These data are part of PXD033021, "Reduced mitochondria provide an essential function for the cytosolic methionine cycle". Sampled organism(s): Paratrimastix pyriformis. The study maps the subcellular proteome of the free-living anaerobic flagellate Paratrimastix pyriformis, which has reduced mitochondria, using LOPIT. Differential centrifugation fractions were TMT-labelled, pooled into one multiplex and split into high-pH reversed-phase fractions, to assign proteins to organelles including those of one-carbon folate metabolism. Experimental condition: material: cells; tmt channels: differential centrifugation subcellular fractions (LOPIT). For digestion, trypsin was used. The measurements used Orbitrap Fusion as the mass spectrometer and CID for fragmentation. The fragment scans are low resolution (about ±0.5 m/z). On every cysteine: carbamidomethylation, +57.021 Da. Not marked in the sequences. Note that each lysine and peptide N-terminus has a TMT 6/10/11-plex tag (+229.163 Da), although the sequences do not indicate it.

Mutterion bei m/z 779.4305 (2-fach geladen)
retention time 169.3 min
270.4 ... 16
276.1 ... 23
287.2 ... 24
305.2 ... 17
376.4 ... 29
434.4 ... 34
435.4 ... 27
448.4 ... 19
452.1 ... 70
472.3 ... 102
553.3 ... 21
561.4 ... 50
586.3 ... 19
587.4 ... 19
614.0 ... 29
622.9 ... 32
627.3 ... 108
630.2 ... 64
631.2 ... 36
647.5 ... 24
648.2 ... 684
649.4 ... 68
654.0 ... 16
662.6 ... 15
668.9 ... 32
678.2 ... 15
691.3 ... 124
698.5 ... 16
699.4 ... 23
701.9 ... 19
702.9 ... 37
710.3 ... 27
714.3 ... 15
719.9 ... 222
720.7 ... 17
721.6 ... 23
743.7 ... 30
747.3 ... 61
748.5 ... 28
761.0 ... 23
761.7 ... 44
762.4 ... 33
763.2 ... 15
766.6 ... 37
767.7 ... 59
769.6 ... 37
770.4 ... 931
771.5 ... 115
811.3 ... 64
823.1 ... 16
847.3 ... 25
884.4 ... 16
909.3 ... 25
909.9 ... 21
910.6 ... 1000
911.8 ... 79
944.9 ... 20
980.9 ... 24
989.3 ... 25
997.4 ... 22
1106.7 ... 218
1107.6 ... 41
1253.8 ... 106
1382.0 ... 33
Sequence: AFLSYVPVFQGT
Match probability: 0.99
PTMs: only the fixed ones
Matched intensity: 64%
Bonds covered: 5 of 11
Protein match: ATP-dependent RNA helicase TDRD9 (PAPYR_10848, A0ABQ8U524)
Position in protein: 1041-1052
Organism: Paratrimastix pyriformis
Observed mass: 1556.846 Da
Cleavage: one end was not made by the enzyme
Order taken from the database: A1-L3, S4-Y5, P7-V8, Q10-T12
Fragment annotation:
270.4 ... 16 (?)
276.1 ... 23 (?)
287.2 ... 24 (y3-H2O)
305.2 ... 17 (y3)
376.4 ... 29 (?)
434.4 ... 34 (?)
435.4 ... 27 (?)
448.4 ... 19 (?)
452.1 ... 70 (y4)
472.3 ... 102 (?)
553.3 ... 21 (?)
561.4 ... 50 (b3)
586.3 ... 19 (?)
587.4 ... 19 (?)
614.0 ... 29 (?)
622.9 ... 32 (?)
627.3 ... 108 (?)
630.2 ... 64 (?)
631.2 ... 36 (?)
647.5 ... 24 (?)
648.2 ... 684 (y6)
649.4 ... 68 (y6 isotope)
654.0 ... 16 (?)
662.6 ... 15 (?)
668.9 ... 32 (?)
678.2 ... 15 (?)
691.3 ... 124 (?)
698.5 ... 16 (?)
699.4 ... 23 (?)
701.9 ... 19 (?)
702.9 ... 37 (?)
710.3 ... 27 (?)
714.3 ... 15 (?)
719.9 ... 222 (?)
720.7 ... 17 (?)
721.6 ... 23 (?)
743.7 ... 30 (?)
747.3 ... 61 (y7)
748.5 ... 28 (?)
761.0 ... 23 (?)
761.7 ... 44 (?)
762.4 ... 33 (?)
763.2 ... 15 (?)
766.6 ... 37 (?)
767.7 ... 59 (?)
769.6 ... 37 (?)
770.4 ... 931 (parent-H2O 2+)
771.5 ... 115 (?)
811.3 ... 64 (b5)
823.1 ... 16 (?)
847.3 ... 25 (?)
884.4 ... 16 (?)
909.3 ... 25 (?)
909.9 ... 21 (?)
910.6 ... 1000 (y8 or b6)
911.8 ... 79 (?)
944.9 ... 20 (?)
980.9 ... 24 (?)
989.3 ... 25 (?)
997.4 ... 22 (y9)
1106.7 ... 218 (b8)
1107.6 ... 41 (b8 isotope)
1253.8 ... 106 (b9)
1382.0 ... 33 (?)